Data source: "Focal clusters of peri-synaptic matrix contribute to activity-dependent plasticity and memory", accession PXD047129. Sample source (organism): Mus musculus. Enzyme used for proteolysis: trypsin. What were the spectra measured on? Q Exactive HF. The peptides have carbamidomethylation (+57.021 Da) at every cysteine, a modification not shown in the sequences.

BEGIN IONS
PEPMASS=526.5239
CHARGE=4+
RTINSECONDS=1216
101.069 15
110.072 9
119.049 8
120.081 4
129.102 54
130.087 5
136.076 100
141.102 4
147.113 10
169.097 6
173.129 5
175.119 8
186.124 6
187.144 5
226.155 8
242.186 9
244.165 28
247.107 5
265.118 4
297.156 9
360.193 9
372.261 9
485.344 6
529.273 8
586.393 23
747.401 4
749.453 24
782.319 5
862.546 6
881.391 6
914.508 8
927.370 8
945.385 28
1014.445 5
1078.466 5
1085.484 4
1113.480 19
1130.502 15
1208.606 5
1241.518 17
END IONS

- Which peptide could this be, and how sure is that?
  YGM[Oxidation]NPHQTPAQLYTLKPK - confident, 99%

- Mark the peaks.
  110.072 is imm H | 129.102 is y1-H2O | 130.087 is y1-NH3 | 136.076 is imm Y | 141.102 is int(PA-CO) | 147.113 is y1 | 169.097 is int(PA) | 226.155 is y2-H2O | 242.186 is int(LK) | 244.165 is y2 | 247.107 is int(YT-H2O) | 265.118 is int(YT) | 297.156 is int(PAQ) | 372.261 is y3 | 485.344 is y4 | 586.393 is y5 | 749.453 is y6 | 862.546 is y7 | 881.391 is b8-CH4SO | 927.370 is b8-H2O | 945.385 is b8 | 1085.484 is a10 | 1113.480 is b10

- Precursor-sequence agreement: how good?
  The error is +2.2 ppm, given a calculated m/z of 526.5228.